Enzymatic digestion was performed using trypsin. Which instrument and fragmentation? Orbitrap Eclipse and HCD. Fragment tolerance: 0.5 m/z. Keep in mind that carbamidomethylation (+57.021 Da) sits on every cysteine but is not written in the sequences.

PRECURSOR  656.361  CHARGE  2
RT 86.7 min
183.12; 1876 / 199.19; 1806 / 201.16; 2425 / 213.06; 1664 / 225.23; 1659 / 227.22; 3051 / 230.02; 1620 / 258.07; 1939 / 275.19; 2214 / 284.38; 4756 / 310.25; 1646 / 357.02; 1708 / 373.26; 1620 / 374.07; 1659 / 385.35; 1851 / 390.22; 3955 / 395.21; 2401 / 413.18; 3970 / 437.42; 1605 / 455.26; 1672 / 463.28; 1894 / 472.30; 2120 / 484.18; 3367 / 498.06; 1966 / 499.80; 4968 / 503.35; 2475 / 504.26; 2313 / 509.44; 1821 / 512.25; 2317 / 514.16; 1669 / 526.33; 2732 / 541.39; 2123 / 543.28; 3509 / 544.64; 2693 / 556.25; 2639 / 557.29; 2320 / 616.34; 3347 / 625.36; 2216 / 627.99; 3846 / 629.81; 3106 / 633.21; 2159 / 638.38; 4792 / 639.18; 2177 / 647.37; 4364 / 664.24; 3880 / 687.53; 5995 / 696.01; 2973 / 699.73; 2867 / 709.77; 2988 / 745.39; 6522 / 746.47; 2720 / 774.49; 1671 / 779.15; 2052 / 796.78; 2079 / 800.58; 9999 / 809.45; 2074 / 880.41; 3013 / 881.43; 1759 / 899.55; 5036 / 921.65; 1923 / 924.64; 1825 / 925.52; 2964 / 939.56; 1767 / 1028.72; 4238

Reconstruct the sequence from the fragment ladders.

Given a precursor m/z of 656.361 and a charge of 2+, the neutral mass equals 1310.707 Da.

Take water plus a proton (19.018) as the start and read the y series from the C-terminus:
y2 275.19: +256.17 = tentatively K/Q + K/Q
y3 390.22: +115.03 = D
y4 503.35: +113.13 = L/I
y5 616.34: +112.99 = L/I
y6 687.53: +71.19 = A
y7 800.58: +113.05 = L/I
y8 899.55: +98.97 = V
y9 1028.72: +129.17 = E
From the last y ion to the whole peptide (MH+): 282.99 = a gap that may be P + W (this step gives no order)

b ions read from the N-terminal end; the starting point is a proton (1.007):
b? 284.38: +283.37 = a gap that may be P + W (this step gives no order)
b? 413.18: +128.80 = E
b? 512.25: +99.07 = V
b? 625.36: +113.11 = L/I
b? 809.45: +184.09 = a gap that may be A + L/I, or P + S (this step gives no order)

Reading, N- to C-terminus: [gap 283.37]EVLALLD[gap 256.17] (unresolved stretches are given as masses). Read L as L or I.

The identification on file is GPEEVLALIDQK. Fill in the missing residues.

Gap 283.37 -> GPE (283.117)
Gap 256.17 -> QK (256.154)
Peptide mass: 1310.708 Da (calculated).

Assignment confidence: 99%
Interpreted peaks: y2-NH3 (258.07) | y2 (275.19) | b3 (284.38) | y3-NH3 (373.26) | y3 (390.22) | b4-H2O (395.21) | b4 (413.18) | y4 (503.35) | b5 (512.25) | y5 (616.34) | b6 (625.36) | y11²⁺ (627.99) | precursor-H2O²⁺ (647.37) | y6 (687.53) | y7 (800.58) | b8 (809.45) | y8 (899.55) | y9 (1028.72)